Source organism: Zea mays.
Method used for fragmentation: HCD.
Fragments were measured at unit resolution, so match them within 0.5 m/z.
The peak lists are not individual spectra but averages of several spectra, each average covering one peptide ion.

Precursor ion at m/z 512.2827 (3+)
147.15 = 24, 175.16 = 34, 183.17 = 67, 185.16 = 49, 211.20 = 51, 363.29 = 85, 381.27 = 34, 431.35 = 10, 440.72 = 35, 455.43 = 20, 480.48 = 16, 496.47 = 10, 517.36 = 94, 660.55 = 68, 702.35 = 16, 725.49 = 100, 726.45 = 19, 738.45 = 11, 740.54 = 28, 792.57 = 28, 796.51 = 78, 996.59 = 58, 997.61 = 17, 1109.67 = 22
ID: QSPLISLAHASPSAR, very high
Mods: none; Calculated mass: 1533.8263 Da; Share of listed intensity explained: 68%
What each peak is: 725.49 y7; 517.36 y5; 363.29 y7²⁺; 796.51 y8; 660.55 y13²⁺; 996.59 y10; 440.72 y13³⁺; 175.16 y1; 792.57 b8-H2O; 1109.67 y11; 455.43 y9²⁺; 726.45 y7+i; 997.61 y10+i